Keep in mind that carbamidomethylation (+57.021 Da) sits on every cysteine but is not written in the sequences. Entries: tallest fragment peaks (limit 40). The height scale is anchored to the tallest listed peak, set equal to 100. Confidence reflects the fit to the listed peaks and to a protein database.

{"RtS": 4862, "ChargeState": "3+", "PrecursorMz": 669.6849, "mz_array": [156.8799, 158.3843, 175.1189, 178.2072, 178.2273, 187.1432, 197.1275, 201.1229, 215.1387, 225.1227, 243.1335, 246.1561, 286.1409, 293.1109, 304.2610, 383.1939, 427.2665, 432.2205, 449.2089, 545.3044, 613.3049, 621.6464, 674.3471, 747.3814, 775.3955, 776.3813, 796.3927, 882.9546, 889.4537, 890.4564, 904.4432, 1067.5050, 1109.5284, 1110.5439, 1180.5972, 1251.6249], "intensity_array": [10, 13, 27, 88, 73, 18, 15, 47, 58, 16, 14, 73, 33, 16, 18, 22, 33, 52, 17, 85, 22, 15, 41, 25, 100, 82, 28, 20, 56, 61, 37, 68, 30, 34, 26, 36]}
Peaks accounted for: 175.12: y_1, 215.14: a_2, 225.12: b_2-H2O, 243.13: b_2, 246.16: y_2, 293.11: internal YE, 383.19: b_4-H2O, 427.27: internal LK[GG]A, 432.22: y_4, 545.30: y_5, 674.35: y_6, 747.38: y_12^2+, 775.40: y_7, 882.95: y_15^2+, 904.44: y_8, 1067.51: y_9, 1180.60: y_10, 1251.62: y_11
Putative IDs: {"ELTGLK[GG]ALYETELADAR": "99%"}
Modifications: a diglycine remnant of ubiquitin on K6
Calculated monoisotopic mass: 2006.0320 Da
Explained intensity: 53%
Bonds covered: 12 of 16
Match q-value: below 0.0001
Species: Homo sapiens
Neutral mass: 2006.033 Da

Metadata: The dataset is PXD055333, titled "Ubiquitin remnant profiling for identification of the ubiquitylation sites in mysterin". The sample is from Homo sapiens. The sample: strain: HEK293T; material: cells; genotype: mysterin RING finger and ATPase mutant (H4014N/K2426A/K2775A) overexpression; extract: K-ε-GG ubiquitin remnant peptide enrichment. The protein sample was treated with trypsin for digestion. The instrument was Orbitrap Fusion Lumos, and the fragmentation method was HCD.